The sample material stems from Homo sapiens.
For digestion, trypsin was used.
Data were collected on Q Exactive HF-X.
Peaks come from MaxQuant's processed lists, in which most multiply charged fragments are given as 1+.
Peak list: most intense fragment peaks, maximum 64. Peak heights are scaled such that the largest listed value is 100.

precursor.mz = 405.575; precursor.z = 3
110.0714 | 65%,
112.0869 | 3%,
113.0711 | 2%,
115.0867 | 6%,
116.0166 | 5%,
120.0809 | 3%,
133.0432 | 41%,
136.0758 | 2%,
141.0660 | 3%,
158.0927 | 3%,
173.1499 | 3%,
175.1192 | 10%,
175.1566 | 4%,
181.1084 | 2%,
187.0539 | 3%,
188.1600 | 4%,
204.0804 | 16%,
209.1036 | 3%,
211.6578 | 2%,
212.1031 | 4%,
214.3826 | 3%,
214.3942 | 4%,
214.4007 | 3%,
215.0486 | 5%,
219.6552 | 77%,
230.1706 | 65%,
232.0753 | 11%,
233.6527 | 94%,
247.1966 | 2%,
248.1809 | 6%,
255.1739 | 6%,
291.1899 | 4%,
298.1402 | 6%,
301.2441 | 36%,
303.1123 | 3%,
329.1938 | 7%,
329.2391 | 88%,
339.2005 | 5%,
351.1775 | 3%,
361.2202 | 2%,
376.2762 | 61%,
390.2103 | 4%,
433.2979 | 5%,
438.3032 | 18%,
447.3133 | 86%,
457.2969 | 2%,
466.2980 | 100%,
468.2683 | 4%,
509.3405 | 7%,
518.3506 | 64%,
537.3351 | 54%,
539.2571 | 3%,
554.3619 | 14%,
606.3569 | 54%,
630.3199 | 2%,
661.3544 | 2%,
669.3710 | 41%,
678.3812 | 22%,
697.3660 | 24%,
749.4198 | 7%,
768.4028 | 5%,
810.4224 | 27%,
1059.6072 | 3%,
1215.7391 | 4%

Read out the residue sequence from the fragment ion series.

For the precursor at m/z 405.575 in charge state 3+, the neutral mass is 1213.703 Da.

y series | from C-terminus | start H2O + H+ (19.018):
y1 376.2762: +357.2584 = K(+229.16)
y2 447.3133: +71.0371 = A
y3 518.3506: +71.0373 = A
y4 678.3812: +160.0306 = C(+57.02)
y5 749.4198: +71.0386 = A
What remains between the final y ion and the whole peptide (MH+)? 465.29 = a gap, perhaps H + V, after taking off the terminal +229.16

The b ladder begins at 1.007 (a proton) and is read from the N-terminus:
b1 329.2391: +328.2318 = V with the terminal +229.16
b2 466.2980: +137.0589 = H
b3 537.3351: +71.0371 = A
b4 697.3660: +160.0309 = C(+57.02)
b5 768.4028: +71.0368 = A
Last b ion to whole peptide (MH+, less water): 428.30 = a gap, perhaps A + K(+229.16)

Peptide match [TMT6plex]-VHAC[Carbamidomethyl]AAK[TMT6plex]; calc. mass 1213.701 Da.

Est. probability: 0.99
Matched peaks: y1 (376.2762) | y2 (447.3133) | y3 (518.3506) | y4 (678.3812) | y5 (749.4198) | b1 (329.2391) | b2 (466.2980) | b2++ (233.6527) | b3 (537.3351) | b4 (697.3660) | b5 (768.4028) | y4-NH3 (661.3544) | a1 (301.2441) | a2 (438.3032) | a3 (509.3405) | a4 (669.3710) | HA-CO internal (181.1084) | AC[Carbamidomethyl]-CO internal (204.0804) | HA internal (209.1036) | AC[Carbamidomethyl] internal (232.0753) | AC[Carbamidomethyl]A internal (303.1123) | imm H (110.0714) | imm C(cam) (133.0432) | intact tag (230.1706)